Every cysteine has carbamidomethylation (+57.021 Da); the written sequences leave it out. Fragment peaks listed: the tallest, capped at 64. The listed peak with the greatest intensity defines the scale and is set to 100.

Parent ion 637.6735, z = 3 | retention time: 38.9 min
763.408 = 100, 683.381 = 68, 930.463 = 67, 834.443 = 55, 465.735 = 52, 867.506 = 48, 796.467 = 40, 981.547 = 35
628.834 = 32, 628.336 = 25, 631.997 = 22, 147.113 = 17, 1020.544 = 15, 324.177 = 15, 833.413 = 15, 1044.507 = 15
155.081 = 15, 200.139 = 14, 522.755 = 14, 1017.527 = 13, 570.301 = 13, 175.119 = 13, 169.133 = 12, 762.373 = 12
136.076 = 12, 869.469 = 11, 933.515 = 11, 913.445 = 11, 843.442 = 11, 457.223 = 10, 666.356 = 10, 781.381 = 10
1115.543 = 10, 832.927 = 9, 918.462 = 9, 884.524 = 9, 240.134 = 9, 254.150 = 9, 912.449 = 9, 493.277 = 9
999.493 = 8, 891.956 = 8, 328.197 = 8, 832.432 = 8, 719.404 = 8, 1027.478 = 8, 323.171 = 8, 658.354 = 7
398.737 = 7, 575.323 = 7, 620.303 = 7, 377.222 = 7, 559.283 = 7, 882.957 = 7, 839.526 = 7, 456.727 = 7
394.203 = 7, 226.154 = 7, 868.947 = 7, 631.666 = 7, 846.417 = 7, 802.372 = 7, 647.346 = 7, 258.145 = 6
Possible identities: {"NIRDALLANPADRENTK": "99%"}
Mods: none; Molecular formula: C79H135N27O28; Calculated mass: 1909.9970 Da; Precursor error: +0.9 ppm; Cleavages seen: 10 of 16; Precursor neutral mass: 1909.999 Da; Residues the ladder does not order: N1-A5, R13-N15
Peak identities: y1 147.113; a2 200.139; y5++ 324.177; b7++ 398.737; y8-H2O++ 456.727; y8-NH3++ 457.223; y8++ 465.735; y9++ 522.755; b5 570.301; b11++ 575.323; precursor-H2O+++ 631.666; precursor-NH3+++ 631.997; y5 647.346; b6-NH3 666.356; b6 683.381; y6 762.373; b7 796.467; b15++ 832.432; b15++ M+1 832.927; y7 833.413; b8 867.506; b16++ 882.957; y8-H2O 912.449; y8-NH3 913.445; y8 930.463; b9 981.547; y9-NH3 1027.478; y9 1044.507; y10 1115.543
Apparently also in the isolation window: GPVSVAPPPEAPR/2 at m/z 637.35, with b2 155.081; y1 175.119; b3 254.150; y7 763.408; y8 834.443; y9 933.515; y10 1020.544

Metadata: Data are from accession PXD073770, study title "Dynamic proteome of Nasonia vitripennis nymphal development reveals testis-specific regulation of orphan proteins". The origin of the sample is Nasonia vitripennis. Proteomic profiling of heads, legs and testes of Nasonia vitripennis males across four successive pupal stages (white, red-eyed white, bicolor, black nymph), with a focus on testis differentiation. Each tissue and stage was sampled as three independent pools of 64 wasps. Proteolysis: trypsin. The instrument used was Q Exactive HF.